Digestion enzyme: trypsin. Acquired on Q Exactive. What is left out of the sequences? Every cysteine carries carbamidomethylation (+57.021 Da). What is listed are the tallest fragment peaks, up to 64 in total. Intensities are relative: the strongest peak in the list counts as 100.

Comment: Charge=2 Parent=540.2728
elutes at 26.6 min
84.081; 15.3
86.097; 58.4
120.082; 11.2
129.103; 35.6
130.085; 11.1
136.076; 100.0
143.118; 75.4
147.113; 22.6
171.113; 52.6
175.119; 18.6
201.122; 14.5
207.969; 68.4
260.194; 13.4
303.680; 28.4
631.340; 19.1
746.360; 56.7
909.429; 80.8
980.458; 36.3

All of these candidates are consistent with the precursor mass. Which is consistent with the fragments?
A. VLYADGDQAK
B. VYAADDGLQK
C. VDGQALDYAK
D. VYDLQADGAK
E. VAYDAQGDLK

E - VAYDAQGDLK.

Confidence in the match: firm, 99%
Fragment annotation: [(84.08, "K-NH3 immonium"), (86.10, "L/I immonium"), (129.10, "y1-H2O"), (130.09, "y1-NH3"), (136.08, "Y immonium"), (143.12, "a2"), (147.11, "y1"), (171.11, "b2"), (260.19, "y2"), (631.34, "y6"), (746.36, "y7"), (909.43, "y8"), (980.46, "y9")]